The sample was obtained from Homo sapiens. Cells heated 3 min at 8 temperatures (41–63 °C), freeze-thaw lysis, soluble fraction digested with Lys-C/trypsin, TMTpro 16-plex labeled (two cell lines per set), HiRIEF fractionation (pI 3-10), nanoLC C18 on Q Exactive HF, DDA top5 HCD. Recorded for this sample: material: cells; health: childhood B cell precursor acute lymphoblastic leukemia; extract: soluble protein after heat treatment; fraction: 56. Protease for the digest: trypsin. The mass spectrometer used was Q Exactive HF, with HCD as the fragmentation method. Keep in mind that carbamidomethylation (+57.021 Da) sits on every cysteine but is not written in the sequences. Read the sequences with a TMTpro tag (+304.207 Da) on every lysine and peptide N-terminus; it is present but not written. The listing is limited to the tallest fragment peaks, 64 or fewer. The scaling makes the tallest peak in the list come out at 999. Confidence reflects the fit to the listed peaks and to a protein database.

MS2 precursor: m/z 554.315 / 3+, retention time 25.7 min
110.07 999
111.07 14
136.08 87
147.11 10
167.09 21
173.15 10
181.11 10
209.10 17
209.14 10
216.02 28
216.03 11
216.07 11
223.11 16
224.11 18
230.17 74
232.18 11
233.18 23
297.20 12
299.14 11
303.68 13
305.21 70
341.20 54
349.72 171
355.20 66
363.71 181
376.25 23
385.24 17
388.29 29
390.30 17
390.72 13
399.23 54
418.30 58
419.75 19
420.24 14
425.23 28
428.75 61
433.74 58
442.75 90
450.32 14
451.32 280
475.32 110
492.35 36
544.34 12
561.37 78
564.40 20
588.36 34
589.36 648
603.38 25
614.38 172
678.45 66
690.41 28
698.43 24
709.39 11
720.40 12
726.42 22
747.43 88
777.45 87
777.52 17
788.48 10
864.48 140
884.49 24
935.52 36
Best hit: IGNHASYYK
Match probability: 99%
Molecular formula: C64[13C]14H119N15[15N]4O20
Calculated mass: 1659.9230 Da
Explained intensity: 76%
Backbone bonds with an ion: 8 of 8
From protein: 26S proteasome non-ATPase regulatory subunit 13 (PSMD13, Q9UNM6)
Location: 166-174
Measured neutral mass: 1659.923 Da
Peptide ends: one end was not made by the enzyme
Stretches of unproven order: none
Fragment matches:
110.07 999 imm(H)
111.07 14 none
136.08 87 imm(Y)
147.11 10 none
167.09 21 none
173.15 10 none
181.11 10 internal HA-CO
209.10 17 internal HA
209.14 10 none
216.02 28 none
216.03 11 none
216.07 11 none
223.11 16 none
224.11 18 none
230.17 74 none
232.18 11 none
233.18 23 none
297.20 12 none
299.14 11 none
303.68 13 none
305.21 70 whole tag
341.20 54 none
349.72 171 none
355.20 66 b4-NH3++
363.71 181 b4++
376.25 23 none
385.24 17 none
388.29 29 none
390.30 17 a1+
390.72 13 b5-NH3++
399.23 54 b5++
418.30 58 b1+
419.75 19 none
420.24 14 none
425.23 28 none
428.75 61 none
433.74 58 b6-H2O++
442.75 90 b6++
450.32 14 none
451.32 280 y1+
475.32 110 b2+
492.35 36 none
544.34 12 none
561.37 78 a3+
564.40 20 none
588.36 34 none
589.36 648 b3+
603.38 25 none
614.38 172 y2+
678.45 66 none
690.41 28 none
698.43 24 a4+
709.39 11 b4-NH3+
720.40 12 none
726.42 22 b4+
747.43 88 none
777.45 87 y3+
777.52 17 none
788.48 10 none
864.48 140 y4+
884.49 24 b6+
935.52 36 y5+